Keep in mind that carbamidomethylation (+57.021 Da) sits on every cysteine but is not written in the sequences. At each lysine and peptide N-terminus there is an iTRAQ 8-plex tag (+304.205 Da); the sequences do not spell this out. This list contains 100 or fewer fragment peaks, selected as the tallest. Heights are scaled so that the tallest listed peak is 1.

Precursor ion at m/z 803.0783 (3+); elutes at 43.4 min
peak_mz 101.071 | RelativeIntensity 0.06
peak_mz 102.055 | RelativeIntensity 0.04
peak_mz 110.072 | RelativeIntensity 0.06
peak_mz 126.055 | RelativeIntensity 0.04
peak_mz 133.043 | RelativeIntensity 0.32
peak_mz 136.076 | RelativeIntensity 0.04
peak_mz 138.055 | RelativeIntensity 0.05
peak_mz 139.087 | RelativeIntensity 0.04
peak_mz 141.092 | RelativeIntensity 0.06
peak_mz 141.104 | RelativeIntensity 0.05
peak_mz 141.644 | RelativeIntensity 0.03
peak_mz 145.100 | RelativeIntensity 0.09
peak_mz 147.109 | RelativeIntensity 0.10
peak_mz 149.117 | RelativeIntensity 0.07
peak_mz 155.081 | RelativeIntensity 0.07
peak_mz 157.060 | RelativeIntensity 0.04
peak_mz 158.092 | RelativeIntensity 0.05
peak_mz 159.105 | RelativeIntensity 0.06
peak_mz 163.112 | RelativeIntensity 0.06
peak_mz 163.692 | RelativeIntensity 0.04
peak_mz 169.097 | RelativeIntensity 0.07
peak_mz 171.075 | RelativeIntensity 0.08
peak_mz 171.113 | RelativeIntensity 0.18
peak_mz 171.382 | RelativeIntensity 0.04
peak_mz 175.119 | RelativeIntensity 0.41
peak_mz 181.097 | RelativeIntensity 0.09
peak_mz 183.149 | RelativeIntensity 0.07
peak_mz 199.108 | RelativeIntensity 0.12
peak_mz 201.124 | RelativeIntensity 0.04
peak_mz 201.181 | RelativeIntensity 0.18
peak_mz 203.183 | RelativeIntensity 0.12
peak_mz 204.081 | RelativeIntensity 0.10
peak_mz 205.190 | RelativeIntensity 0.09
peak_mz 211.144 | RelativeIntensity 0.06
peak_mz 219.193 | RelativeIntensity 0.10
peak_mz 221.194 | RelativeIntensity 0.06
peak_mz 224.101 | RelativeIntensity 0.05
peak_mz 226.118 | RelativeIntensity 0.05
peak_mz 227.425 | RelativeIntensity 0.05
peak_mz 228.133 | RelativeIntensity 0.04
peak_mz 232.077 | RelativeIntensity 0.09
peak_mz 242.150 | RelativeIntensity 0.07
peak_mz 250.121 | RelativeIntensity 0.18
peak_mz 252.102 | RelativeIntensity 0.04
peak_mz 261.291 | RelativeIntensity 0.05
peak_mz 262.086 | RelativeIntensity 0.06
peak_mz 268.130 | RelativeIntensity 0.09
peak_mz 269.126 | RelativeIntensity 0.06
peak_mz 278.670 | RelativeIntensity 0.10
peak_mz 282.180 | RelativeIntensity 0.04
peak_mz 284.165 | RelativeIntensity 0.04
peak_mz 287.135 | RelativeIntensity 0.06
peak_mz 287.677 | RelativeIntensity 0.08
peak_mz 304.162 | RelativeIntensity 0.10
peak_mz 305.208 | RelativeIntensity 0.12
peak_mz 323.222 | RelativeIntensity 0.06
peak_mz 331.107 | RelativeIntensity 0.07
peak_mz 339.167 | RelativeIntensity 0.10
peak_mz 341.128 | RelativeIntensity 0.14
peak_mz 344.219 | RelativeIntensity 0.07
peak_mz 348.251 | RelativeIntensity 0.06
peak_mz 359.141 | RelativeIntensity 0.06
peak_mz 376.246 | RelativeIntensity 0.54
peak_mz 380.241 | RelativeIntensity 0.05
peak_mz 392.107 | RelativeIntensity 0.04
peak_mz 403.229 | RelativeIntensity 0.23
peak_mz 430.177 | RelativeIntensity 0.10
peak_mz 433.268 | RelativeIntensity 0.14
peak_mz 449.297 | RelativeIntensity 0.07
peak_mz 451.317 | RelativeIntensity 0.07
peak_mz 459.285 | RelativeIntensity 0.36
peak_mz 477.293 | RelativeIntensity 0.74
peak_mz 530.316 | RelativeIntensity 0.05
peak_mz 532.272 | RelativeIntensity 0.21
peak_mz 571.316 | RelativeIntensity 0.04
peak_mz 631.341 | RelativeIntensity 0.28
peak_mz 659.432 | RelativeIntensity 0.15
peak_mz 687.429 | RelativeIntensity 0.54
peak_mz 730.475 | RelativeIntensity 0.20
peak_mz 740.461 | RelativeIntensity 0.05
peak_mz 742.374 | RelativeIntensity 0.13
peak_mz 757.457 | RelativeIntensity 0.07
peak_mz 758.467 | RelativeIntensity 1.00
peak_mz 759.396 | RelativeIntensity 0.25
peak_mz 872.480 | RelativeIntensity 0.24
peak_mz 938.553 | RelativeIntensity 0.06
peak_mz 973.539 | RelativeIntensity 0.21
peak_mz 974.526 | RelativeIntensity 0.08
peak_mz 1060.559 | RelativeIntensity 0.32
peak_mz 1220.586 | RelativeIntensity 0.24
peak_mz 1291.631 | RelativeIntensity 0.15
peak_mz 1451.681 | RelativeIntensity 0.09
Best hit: ATPLAPTCACSTLQVEVER
How sure: high, 99%
Runners-up: n/a
Monoisotopic mass: 2406.2190 Da; Mass error: -2.5 ppm; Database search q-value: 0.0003; Neutral mass: 2406.213 Da
What each peak is:
101.07,imm Q
102.06,imm E
133.04,imm C(cam)
158.09,y1-NH3
169.10,AP internal
171.11,TP-CO internal
175.12,y1
181.10,TP-H2O internal
183.15,PL-CO internal
199.11,TP internal
211.14,PL internal
228.13,QV internal
242.15,LQ internal
262.09,TC internal
282.18,PLA internal
287.14,y2-NH3
304.16,y2
348.25,a1
376.25,b1
392.11,CAC internal
403.23,y3
430.18,APTC internal
449.30,a2
459.29,b2-H2O
477.29,b2
532.27,y4
631.34,y5
659.43,a4
687.43,b4
730.48,a5
740.46,b5-H2O
742.37,y6-NH3
758.47,b5
759.40,y6
872.48,y7
938.55,b7-H2O
973.54,y8
1060.56,y9
1220.59,y10
1291.63,y11
1451.68,y12

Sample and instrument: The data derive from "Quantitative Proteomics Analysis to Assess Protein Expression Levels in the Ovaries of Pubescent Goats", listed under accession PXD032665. The biological source of the sample is Capra hircus. Sample conditions: strain: Anhui white goat; material: ovary; itraq mix: prepubertal and pubertal ovaries. Digestion of the proteins employed trypsin. Source instrument: Q Exactive HF.